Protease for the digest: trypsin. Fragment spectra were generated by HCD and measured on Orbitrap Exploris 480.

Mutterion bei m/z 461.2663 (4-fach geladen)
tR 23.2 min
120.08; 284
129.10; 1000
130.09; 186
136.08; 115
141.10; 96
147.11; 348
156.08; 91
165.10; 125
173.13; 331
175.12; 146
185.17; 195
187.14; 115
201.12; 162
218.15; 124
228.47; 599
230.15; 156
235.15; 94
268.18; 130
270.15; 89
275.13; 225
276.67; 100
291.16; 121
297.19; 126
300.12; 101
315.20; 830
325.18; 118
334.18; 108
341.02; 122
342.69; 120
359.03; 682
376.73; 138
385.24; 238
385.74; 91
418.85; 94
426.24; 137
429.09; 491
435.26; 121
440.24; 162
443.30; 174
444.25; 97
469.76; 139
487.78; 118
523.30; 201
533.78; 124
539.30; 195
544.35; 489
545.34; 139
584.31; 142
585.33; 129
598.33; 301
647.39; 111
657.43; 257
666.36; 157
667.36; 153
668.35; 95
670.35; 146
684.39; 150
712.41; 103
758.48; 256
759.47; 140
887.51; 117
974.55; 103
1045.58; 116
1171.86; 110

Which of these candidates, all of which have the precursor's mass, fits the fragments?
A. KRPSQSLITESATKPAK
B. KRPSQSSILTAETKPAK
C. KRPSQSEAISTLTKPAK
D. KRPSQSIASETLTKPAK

KRPSQSIASETLTKPAK, candidate D.

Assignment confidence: 0.99
Peak labels: 129.10 y1-H2O, 315.20 y3, 544.35 y5, 147.11 y1, 657.43 y6, 758.48 y7, 523.30 y10^2+, 130.09 y1-NH3, 443.30 y4, 201.12 y2-NH3, 666.36 b6-H2O, 667.36 b6-NH3, 684.39 b6, 584.31 b11-H2O^2+, 469.76 b9-NH3^2+, 426.24 b8-NH3^2+, 268.18 b2-NH3, 297.19 y3-H2O, 218.15 y2, 533.78 b10-H2O^2+, 435.26 y8-H2O^2+, 342.69 b6^2+, 487.78 y9^2+, 887.51 y8, 1045.58 y10, 334.18 b6-NH3^2+, 974.55 y9, 235.15 b4^2+